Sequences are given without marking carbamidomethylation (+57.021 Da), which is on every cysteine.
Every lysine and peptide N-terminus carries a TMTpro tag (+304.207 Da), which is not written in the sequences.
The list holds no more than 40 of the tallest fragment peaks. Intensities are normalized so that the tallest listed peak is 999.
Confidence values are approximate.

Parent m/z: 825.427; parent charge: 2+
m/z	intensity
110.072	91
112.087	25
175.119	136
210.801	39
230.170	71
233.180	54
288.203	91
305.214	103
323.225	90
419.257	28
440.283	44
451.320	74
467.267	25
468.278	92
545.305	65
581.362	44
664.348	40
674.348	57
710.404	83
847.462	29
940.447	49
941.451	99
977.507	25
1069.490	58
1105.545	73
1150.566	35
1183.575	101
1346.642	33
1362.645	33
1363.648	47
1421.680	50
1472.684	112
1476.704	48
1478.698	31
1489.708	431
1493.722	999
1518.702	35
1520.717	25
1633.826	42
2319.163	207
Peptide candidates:
* YLEHEEQELR	99%
PTMs: only the fixed ones | Molecular formula: C66[13C]7H113N17[15N]2O24 | Monoisotopic mass: 1648.8381 Da | Share of listed intensity explained: 29% | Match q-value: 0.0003 | Protein match: Hsp70-binding protein 1 (HSPBP1, A0A9F2QXJ9) | Residues: 129-138 | Measured neutral mass: 1648.839 Da | Order not fixed by the main ion series: Q7-E8
Peak labels: 110.072 imm H, 112.087 imm R-NH3, 175.119 y1, 288.203 y2, 305.214 intact tag, 440.283 a1, 468.278 b1, 545.305 y4, 581.362 b2, 674.348 y5, 710.404 b3, 847.462 b4, 940.447 y7, 1069.490 y8, 1105.545 b6, 1362.645 b8, 1363.648 b8 isotope

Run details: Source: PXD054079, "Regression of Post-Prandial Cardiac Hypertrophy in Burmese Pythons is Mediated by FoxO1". The origin of the sample is Python bivittatus. Sample conditions: material: heart ventricle tissue; mixed: pooled feeding timepoints (TMT multiplex). Cleavage enzyme: trypsin. MS/MS acquired on Q Exactive HF-X. The software merged each recognised isotope cluster into one peak at charge 1.